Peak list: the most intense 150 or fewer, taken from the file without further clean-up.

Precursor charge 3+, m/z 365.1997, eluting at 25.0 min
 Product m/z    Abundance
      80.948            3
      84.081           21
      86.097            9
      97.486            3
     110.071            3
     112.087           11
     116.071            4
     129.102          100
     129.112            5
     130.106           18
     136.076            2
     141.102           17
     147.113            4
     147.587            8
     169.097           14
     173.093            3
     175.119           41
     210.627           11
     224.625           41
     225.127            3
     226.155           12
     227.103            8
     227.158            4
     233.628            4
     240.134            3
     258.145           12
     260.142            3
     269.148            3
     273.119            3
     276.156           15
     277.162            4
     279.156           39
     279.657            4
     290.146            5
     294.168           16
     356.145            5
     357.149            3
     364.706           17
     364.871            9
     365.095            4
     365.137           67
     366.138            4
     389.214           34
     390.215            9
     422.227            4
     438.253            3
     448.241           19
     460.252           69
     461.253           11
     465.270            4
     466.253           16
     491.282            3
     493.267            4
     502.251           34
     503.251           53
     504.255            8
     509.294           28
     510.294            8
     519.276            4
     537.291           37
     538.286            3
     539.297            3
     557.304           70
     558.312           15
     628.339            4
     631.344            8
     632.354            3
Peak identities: y1 at 175.12 | y2 at 290.15 | y3 at 389.21 | y4 at 460.25 | y5 at 557.30 | y5++ at 279.16 | y6 at 628.34 | b2 at 294.17 | b2++ at 147.59 | b4 at 466.25 | b4++ at 233.63 | b5 at 537.29 | b5++ at 269.15 | y2-NH3 at 273.12 | y5-H2O at 539.30 | b2-H2O at 276.16 | b4-H2O at 448.24 | b4-H2O++ at 224.63 | b5-H2O at 519.28 | b5-H2O++ at 260.14 | a1 at 129.11 | a5 at 509.29 | internal AP-CO at 141.10 | internal AP at 169.10 | internal AT at 173.09 | internal APA at 240.13 | H immonium at 110.07 | R-NH3 immonium at 112.09 | b4-H2O++ M+1 at 225.13 | b2-H2O M+1 at 277.16 | y5++ M+1 at 279.66 | y3 M+1 at 390.22 | y4 M+1 at 461.25 | a5 M+1 at 510.29 | y5 M+1 at 558.31
Candidate: RHATAPAVDR [confident, 99%]
Modifications: none
Formula: C45H76N18O14
Calculated mass: 1092.5788 Da
Error: -1.4 ppm
Protein match: Protein SNA3 (SNA3, P14359)
Protein positions: 83-92
Measured neutral mass: 1092.577 Da
Stretches of unproven order: R1-H2, A3-T4

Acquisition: Species: Saccharomyces cerevisiae. Sample conditions: material: whole cell lysate, affinity pulldown eluate; medium: YPD; time: mid-exponential phase. Proteins were cut into peptides with trypsin. MS instrument: Q Exactive.